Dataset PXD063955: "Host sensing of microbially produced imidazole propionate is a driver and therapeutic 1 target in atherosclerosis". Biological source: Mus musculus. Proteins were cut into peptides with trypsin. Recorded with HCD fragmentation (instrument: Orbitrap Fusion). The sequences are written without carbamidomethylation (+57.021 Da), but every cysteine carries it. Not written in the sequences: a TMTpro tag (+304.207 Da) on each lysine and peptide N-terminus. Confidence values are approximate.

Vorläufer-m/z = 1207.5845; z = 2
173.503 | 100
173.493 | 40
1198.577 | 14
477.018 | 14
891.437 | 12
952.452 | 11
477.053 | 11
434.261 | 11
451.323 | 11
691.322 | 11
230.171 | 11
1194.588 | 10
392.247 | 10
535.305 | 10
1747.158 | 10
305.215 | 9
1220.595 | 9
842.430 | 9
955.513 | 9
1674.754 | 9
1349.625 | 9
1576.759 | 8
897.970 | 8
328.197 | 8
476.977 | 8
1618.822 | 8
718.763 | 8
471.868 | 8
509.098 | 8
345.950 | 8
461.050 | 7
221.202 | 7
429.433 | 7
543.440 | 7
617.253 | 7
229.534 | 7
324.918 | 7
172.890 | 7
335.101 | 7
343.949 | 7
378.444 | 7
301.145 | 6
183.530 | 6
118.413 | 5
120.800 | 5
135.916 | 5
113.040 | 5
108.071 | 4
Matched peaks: 305.215 = whole tag | 328.197 = y3-NH3 | 392.247 = b1 | 691.322 = y6 | 891.437 = y8 | 952.452 = b6 | 1194.588 = b8 | 1198.577 = precursor-H2O++ | 1220.595 = y11 | 1349.625 = y12 | 1576.759 = y14
Likeliest peptide: SSETENIESLETVGECLGR
Probability: 0.90
Other possibilities: none in contention
Modifications: only the fixed ones | Calculated mass: 2413.1603 Da | Intensity explained: 21% | Cleavages seen: 7 of 18 | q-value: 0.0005 | Protein: Nestin (Nes, Q6P5H2) | Observed mass: 2413.154 Da